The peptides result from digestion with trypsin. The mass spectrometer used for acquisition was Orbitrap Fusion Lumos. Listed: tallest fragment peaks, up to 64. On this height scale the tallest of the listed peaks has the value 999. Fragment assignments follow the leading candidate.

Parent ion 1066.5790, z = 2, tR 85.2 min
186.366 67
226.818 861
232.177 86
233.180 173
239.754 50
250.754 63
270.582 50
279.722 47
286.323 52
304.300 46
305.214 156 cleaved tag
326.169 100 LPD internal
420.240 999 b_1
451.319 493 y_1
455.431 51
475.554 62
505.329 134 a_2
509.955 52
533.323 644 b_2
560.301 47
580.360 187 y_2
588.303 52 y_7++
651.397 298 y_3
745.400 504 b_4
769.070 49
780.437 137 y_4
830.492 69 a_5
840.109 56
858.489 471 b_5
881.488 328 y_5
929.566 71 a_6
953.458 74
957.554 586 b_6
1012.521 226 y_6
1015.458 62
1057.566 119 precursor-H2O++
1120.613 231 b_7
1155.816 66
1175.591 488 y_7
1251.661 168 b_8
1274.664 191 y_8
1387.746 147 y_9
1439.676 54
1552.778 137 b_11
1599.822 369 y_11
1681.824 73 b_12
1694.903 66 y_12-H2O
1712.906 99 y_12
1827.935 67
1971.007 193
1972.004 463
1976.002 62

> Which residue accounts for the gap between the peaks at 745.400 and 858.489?
Observed 113.089, residue mass 113.084, matched to leucine or isoleucine (L/I).

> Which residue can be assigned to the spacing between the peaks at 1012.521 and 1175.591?
The residue mass of tyrosine (Y) is 163.063, which matches the gap of 163.070.

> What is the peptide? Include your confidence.
(+304.21)-DLPDLVYMTEAEK(+304.21)
Confidence: confident